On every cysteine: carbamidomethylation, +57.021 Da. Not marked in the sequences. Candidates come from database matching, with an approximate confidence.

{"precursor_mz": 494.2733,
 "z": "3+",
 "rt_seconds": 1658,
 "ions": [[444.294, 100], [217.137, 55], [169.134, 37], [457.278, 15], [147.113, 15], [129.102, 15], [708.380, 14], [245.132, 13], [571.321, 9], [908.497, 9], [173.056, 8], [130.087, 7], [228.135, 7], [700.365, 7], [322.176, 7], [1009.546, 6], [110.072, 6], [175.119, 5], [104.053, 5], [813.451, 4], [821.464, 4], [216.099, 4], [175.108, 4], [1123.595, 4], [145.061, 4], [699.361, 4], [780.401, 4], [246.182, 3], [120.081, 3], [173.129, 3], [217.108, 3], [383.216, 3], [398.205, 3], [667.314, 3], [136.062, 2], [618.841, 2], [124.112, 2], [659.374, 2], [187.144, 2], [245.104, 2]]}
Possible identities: {"IMLNTSLHNPNVK": 0.99}
Elemental formula: C64H109N19O19S
Theoretical neutral mass: 1479.7868 Da
Species: Homo sapiens
Neutral mass: 1479.798 Da
Residues whose order the peaks leave open: I1-M2, P10-N11
Peaks accounted for: 104.053 is imm. M; 110.072 is imm. H; 129.102 is y(1)-18; 130.087 is y(1)-17; 147.113 is y(1); 216.099 is internal-NT; 217.137 is a(2); 228.135 is internal-LN; 245.132 is b(2); 246.182 is y(2); 457.278 is y(4); 571.321 is y(5); 618.841 is y(11)^2; 708.380 is y(6); 821.464 is y(7); 908.497 is y(8); 1009.546 is y(9); 1123.595 is y(10)

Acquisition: The sample was obtained from Homo sapiens. Experimental condition: clinical group: histologically normal; time: adult; material: CD4+ T cells; extract: basic reversed-phase peptide fractionation; method: basic reversed-phase fractionation, LTQ Orbitrap Velos; fraction: 13. Fragmentation mode: HCD.